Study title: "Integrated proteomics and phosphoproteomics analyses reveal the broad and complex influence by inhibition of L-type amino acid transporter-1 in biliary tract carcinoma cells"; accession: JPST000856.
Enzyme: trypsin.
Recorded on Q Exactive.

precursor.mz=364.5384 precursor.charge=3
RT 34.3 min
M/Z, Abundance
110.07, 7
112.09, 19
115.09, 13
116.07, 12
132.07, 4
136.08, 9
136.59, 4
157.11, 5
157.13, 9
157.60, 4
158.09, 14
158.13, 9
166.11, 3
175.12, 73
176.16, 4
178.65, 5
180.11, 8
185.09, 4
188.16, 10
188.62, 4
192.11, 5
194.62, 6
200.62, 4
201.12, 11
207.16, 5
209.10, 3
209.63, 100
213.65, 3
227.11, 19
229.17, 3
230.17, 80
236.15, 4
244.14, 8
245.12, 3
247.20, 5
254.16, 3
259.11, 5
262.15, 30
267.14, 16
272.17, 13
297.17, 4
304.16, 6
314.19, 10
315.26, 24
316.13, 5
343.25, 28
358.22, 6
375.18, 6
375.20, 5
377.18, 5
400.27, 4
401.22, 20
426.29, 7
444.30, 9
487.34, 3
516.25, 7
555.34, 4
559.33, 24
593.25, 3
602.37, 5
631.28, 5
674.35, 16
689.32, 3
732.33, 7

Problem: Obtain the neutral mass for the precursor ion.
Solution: The calculation (m/z − 1.00728) × 3 returns 1090.593 Da.

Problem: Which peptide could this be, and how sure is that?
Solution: (+229.16)-ITDDSRR
Posterior probability: 99%

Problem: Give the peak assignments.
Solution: 175.12 = y1, 166.11 = y2^2, 209.63 = y3^2, 267.14 = y4^2, 375.18 = y6^2, 343.25 = b1, 444.30 = b2, 559.33 = b3, 674.35 = b4, 157.11 = y1-H2O, 158.09 = y1-NH3, 314.19 = y2-NH3, 157.60 = y2-NH3^2, 401.22 = y3-NH3, 200.62 = y3-H2O^2, 201.12 = y3-NH3^2, 516.25 = y4-NH3, 631.28 = y5-NH3, 732.33 = y6-NH3, 426.29 = b2-H2O, 315.26 = a1, 244.14 = int. SR, 112.09 = immonium R-NH3, 230.17 = intact tag

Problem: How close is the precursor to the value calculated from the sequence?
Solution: That is an error of 0.0 ppm, since the calculated m/z is 364.5384.

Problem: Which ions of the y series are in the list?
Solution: y1, y2, y3, y4 and y6.

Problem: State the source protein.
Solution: Filamin-B (FLNB, O75369), residues 1908 to 1914.